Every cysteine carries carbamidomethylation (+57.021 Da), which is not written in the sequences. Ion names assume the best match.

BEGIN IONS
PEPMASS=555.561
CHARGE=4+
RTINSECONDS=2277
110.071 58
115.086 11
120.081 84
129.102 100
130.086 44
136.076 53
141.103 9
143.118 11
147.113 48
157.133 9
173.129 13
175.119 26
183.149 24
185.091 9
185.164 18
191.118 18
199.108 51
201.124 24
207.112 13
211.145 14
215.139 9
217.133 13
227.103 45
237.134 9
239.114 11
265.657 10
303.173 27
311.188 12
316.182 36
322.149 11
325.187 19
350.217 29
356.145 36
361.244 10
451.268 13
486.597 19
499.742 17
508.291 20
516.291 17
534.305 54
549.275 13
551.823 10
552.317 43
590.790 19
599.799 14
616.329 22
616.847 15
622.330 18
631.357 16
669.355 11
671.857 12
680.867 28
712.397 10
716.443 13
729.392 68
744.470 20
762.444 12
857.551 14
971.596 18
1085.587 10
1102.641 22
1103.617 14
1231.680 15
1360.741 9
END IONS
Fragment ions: [(147.113, "y1+ +K"), (361.244, "y3+ +TI"), (744.470, "y6+ +QRV"), (857.551, "y7+ +L"), (971.596, "y8+ +N"), (1102.641, "y9+ +M"), (551.823, "y9++"), (1231.680, "y10+ +E"), (680.867, "y11++ +E"), (729.392, "y12++ +P"), (486.597, "y12+++"), (350.217, "b3+ +LVH"), (451.268, "b4+ +T"), (552.317, "b5+ +T"), (325.187, "b6++ +P"), (762.444, "b7+ +L"), (129.102, "y1-H2O+"), (130.086, "y1-NH3+"), (671.857, "y11-H2O++"), (217.133, "b4-H2O++"), (534.305, "b5-H2O+"), (631.357, "b6-H2O+"), (316.182, "b6-H2O++"), (185.164, "a2+"), (173.129, "int VT-CO"), (183.149, "int PL-CO"), (199.108, "int TP"), (201.124, "int VT"), (211.145, "int PL"), (215.139, "int TI"), (227.103, "int PE"), (237.134, "int VH"), (239.114, "int HT"), (356.145, "int PEE"), (110.071, "immonium H")]
Candidate peptides:
* LVHTTPLPEEMNLQRVTIK (prob. 0.99)
Chemical formula: C98H167N27O29S
Monoisotopic mass: 2218.2144 Da
Matched intensity: 65%
Cleavages seen: 13 of 18
Neutral mass: 2218.215 Da
Order not fixed by the main ion series: L1-H3, Q14-V16, T17-I18

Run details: Experimental condition: run type: standard. Fragmentation = HCD. No biological sample was used; the peptides were synthesised.